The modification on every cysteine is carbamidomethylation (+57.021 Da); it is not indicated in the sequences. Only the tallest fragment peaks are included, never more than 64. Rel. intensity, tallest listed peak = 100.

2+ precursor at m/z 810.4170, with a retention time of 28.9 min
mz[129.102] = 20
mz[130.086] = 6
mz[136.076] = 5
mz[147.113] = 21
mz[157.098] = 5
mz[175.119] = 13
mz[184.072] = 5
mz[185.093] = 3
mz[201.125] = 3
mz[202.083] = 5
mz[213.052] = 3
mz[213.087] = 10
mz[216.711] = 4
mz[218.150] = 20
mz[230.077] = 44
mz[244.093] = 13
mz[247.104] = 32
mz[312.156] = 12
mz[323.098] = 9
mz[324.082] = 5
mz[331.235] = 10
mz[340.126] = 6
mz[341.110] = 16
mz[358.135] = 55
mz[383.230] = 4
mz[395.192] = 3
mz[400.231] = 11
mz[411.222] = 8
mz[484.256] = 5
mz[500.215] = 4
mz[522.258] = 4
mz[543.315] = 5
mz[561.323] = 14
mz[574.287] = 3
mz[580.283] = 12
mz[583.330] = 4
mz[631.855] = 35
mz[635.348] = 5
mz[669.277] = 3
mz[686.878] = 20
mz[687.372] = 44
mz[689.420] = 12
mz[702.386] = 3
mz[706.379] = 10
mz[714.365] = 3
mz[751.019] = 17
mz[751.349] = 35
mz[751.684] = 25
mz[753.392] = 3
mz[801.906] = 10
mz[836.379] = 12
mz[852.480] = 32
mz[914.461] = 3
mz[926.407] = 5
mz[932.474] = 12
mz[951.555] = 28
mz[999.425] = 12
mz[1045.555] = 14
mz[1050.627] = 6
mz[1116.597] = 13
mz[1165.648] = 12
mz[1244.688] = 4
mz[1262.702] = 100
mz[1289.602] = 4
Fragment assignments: y1-H2O (129.102) | y1-NH3 (130.086) | immonium Y (136.076) | y1 (147.113) | PD-CO internal (185.093) | y2-NH3 (201.125) | a2 (202.083) | b2-NH3 (213.052) | PD internal (213.087) | y2 (218.150) | b2 (230.077) | DQ internal (244.093) | PDV internal (312.156) | y3 (331.235) | b3-H2O (340.126) | b3-NH3 (341.110) | b3 (358.135) | PDVV internal (411.222) | YKTE internal (522.258) | y5-H2O (543.315) | y5 (561.323) | PDVVY internal (574.287) | y10++ (583.330) | y11++ (631.855) | b6 (669.277) | y12-H2O++ (686.878) | y12-NH3++ (687.372) | y6 (689.420) | PDVVYK internal (702.386) | y13++ (753.392) | precursor-NH3++ (801.906) | y7 (852.480) | y8 (951.555) | y9 (1050.627) | y10 (1165.648) | y11-H2O (1244.688) | y11 (1262.702) | b11 (1289.602)
Peptide: NDQPDVVYKTEIAK, 99%
Modifications: none | Chemical formula: C71H114N18O25 | Calculated monoisotopic mass: 1618.8203 Da | Precursor mass error: -0.5 ppm | Bond coverage: 12 of 13 | Protein: Protein translocase subunit SecA (secA, Q0RR55) | Organism: Frankia alni | Order not shown by the fragments: T10-E11

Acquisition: The analysed material came from Frankia alni ACN14a. Conditions of this sample: strain: ACN14a. The protease here was trypsin. The mass spectrometer was Q Exactive.